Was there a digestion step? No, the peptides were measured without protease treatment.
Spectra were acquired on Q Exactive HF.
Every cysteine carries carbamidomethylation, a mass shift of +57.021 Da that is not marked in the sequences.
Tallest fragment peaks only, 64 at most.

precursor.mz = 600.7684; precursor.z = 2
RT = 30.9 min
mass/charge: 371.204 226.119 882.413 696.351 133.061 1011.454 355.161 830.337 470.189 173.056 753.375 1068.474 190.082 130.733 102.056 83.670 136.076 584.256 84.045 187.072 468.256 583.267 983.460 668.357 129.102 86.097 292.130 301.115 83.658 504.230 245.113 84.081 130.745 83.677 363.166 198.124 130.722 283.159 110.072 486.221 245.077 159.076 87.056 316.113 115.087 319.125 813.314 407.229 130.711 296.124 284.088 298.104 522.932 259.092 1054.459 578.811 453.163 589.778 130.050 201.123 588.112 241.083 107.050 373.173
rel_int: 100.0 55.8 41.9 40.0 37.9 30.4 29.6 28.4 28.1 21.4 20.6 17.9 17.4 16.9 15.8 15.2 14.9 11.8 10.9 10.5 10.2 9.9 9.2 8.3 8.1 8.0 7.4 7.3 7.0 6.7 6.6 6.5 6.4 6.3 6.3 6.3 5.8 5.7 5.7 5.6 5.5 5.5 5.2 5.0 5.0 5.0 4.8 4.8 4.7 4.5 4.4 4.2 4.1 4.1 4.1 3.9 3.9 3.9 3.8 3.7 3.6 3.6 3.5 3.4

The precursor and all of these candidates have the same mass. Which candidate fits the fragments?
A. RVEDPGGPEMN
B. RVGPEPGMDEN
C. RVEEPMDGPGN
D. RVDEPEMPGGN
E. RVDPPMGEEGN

Choose E, RVDPPMGEEGN. Matches among the b and y ions: 2 for A, 2 for B, 4 for C, 6 for D and 12 for E.

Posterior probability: 99%
Peak annotations: y1 (133.061), y2 (190.082), y3 (319.125), y8 (830.337), b3 (371.204), b4 (468.256), b5^2 (283.159), b6 (696.351), b7 (753.375), b8 (882.413), b9 (1011.454), b10 (1068.474), y2-NH3 (173.056), y3-H2O (301.115), y8-NH3 (813.314), a6 (668.357), a9 (983.460), internal GE-CO (159.076), internal GE (187.072), internal EE-H2O (241.083), internal EE (259.092), internal GEE-H2O (298.104), internal GEE (316.113), immonium E-H2O (84.045), immonium N (87.056), immonium E (102.056)